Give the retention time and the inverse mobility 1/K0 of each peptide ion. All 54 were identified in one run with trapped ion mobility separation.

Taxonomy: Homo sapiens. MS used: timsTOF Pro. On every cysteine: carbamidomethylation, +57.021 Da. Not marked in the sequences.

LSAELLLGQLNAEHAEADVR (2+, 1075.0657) RT 73.9 min; 1/K0 = 1.304
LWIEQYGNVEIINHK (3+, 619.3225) RT 67.6 min; 1/K0 = 0.892
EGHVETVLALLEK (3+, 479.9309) RT 70.7 min; 1/K0 = 0.788
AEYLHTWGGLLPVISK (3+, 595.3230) RT 78.7 min; 1/K0 = 0.827
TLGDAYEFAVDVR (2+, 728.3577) RT 67.5 min; 1/K0 = 1.022
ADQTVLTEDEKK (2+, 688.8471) RT 21.4 min; 1/K0 = 0.978
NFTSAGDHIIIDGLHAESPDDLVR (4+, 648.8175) RT 70.8 min; 1/K0 = 0.953
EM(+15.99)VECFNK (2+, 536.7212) RT 24.2 min; 1/K0 = 0.842
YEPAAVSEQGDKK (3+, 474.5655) RT 19.4 min; 1/K0 = 0.818
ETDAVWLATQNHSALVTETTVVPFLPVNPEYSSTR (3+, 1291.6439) RT 97.4 min; 1/K0 = 1.180
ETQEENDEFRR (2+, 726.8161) RT 18.1 min; 1/K0 = 0.968
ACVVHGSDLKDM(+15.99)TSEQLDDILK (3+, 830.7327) RT 57.8 min; 1/K0 = 1.035
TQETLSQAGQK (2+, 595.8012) RT 16.4 min; 1/K0 = 0.916
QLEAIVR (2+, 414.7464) RT 33.4 min; 1/K0 = 0.796
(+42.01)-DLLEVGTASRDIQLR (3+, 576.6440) RT 68.2 min; 1/K0 = 0.824
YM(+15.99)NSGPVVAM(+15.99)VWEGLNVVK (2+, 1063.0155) RT 84.5 min; 1/K0 = 1.212
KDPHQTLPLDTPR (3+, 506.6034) RT 30.9 min; 1/K0 = 0.843
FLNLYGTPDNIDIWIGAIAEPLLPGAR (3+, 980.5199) RT 112.8 min; 1/K0 = 1.159
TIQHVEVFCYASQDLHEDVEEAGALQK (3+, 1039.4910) RT 70.8 min; 1/K0 = 1.225
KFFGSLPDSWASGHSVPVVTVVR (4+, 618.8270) RT 74.2 min; 1/K0 = 0.907
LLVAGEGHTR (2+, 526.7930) RT 20.3 min; 1/K0 = 0.902
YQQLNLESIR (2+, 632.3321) RT 52.0 min; 1/K0 = 0.957
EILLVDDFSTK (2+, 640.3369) RT 70.2 min; 1/K0 = 0.941
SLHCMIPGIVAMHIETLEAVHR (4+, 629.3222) RT 74.8 min; 1/K0 = 0.912
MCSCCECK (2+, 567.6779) RT 0.2 min; 1/K0 = 0.855
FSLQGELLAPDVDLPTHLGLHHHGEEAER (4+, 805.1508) RT 71.7 min; 1/K0 = 1.038
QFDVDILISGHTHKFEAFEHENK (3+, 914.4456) RT 62.1 min; 1/K0 = 1.106
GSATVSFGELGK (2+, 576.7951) RT 47.0 min; 1/K0 = 0.905
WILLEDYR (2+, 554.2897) RT 70.4 min; 1/K0 = 0.922
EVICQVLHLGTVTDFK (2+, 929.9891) RT 75.2 min; 1/K0 = 1.166
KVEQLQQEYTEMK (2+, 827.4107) RT 35.3 min; 1/K0 = 1.084
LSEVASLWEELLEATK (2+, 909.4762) RT 106.8 min; 1/K0 = 1.114
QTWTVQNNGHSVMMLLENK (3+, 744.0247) RT 67.6 min; 1/K0 = 0.917
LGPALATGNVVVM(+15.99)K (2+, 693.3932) RT 51.1 min; 1/K0 = 1.006
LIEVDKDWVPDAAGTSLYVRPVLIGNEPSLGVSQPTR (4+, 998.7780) RT 89.3 min; 1/K0 = 1.007
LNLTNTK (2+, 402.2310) RT 22.0 min; 1/K0 = 0.763
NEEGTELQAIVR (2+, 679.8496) RT 49.2 min; 1/K0 = 0.981
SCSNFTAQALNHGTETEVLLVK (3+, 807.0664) RT 62.9 min; 1/K0 = 1.067
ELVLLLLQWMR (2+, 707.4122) RT 109.7 min; 1/K0 = 0.993
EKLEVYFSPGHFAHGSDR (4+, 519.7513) RT 46.0 min; 1/K0 = 0.861
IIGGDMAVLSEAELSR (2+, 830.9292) RT 73.1 min; 1/K0 = 1.080
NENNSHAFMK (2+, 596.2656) RT 12.0 min; 1/K0 = 0.900
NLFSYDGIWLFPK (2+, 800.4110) RT 101.3 min; 1/K0 = 1.051
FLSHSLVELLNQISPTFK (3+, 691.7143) RT 98.4 min; 1/K0 = 0.935
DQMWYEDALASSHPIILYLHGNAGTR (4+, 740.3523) RT 85.9 min; 1/K0 = 0.970
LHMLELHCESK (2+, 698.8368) RT 32.9 min; 1/K0 = 1.002
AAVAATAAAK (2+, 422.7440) RT 12.4 min; 1/K0 = 0.767
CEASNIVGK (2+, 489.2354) RT 21.7 min; 1/K0 = 0.851
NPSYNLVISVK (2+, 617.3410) RT 56.1 min; 1/K0 = 0.960
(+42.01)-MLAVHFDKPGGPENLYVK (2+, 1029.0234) RT 71.9 min; 1/K0 = 1.266
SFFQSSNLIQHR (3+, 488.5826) RT 47.6 min; 1/K0 = 0.768
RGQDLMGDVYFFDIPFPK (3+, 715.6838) RT 98.9 min; 1/K0 = 0.895
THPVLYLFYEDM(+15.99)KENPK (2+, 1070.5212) RT 55.8 min; 1/K0 = 1.316
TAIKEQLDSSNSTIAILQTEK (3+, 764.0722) RT 57.6 min; 1/K0 = 1.048